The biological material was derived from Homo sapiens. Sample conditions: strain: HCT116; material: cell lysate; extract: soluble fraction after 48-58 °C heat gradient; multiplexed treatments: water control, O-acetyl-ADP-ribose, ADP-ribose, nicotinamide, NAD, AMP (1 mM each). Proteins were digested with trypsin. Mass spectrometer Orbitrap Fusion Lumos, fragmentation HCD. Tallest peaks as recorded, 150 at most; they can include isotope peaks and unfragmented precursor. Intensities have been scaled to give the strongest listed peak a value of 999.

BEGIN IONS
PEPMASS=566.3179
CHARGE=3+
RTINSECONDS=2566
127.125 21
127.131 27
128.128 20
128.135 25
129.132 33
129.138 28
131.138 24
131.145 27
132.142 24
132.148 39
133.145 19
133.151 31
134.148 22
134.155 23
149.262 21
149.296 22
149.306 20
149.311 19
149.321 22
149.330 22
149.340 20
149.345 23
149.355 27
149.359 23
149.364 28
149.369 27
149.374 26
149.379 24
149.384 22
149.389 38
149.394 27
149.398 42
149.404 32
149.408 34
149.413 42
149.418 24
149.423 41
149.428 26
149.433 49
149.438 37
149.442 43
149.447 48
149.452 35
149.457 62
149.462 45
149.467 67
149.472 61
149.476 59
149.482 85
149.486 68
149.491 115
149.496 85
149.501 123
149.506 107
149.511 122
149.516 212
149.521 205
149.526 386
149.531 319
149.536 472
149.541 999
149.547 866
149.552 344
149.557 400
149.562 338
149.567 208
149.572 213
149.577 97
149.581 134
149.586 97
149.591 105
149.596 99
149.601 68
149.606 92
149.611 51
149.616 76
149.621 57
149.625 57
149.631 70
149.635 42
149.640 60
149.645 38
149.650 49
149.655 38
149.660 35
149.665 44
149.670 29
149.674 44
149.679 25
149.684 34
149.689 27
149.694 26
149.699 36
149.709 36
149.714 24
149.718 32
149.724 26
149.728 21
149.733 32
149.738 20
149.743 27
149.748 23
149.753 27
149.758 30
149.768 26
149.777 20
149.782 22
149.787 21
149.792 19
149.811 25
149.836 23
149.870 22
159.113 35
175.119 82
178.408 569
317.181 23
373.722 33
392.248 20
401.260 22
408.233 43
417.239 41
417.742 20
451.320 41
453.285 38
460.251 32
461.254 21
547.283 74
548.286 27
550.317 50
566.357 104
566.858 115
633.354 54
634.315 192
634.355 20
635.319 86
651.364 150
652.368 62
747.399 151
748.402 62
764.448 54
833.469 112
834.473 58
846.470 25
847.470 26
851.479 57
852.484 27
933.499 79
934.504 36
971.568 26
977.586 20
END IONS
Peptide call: [+304.2071]-STGTISVISSGLDR
Chance of being right: 90%
Modifications: a TMTpro tag on the N-terminus
Elemental formula: C65[13C]7H126N18[15N]2O26
Theoretical neutral mass: 1695.9328 Da
Intensity explained: 16%
Cleavages seen: 10 of 13
Protein match: Cadherin-3 (CDH3, P22223)
Location: 275-288
Measured neutral mass: 1695.932 Da
Residues whose order the peaks leave open: T2-G3, G11-D13
Peak identities:
634.315  y6
747.399  y7
651.364  b4
833.469  b6-H2O
635.319  y6 isotope
175.119  y1
933.499  y9
547.283  y5
652.368  b4 isotope
748.402  y7 isotope
834.473  b6-H2O isotope
851.479  b6
764.448  b5
633.354  b4-H2O
550.317  b3
132.148  reporter ion
934.504  y9 isotope
129.132  reporter ion
460.251  y4
133.151  reporter ion
129.138  reporter ion
131.145  reporter ion
548.286  y5 isotope
852.484  b6 isotope
127.131  reporter ion
847.470  y8 isotope
128.135  reporter ion
846.470  y8
131.138  reporter ion
132.142  reporter ion
134.155  reporter ion
134.148  reporter ion
461.254  y4 isotope
127.125  reporter ion
128.128  reporter ion
634.355  b4-H2O isotope
392.248  b1
133.145  reporter ion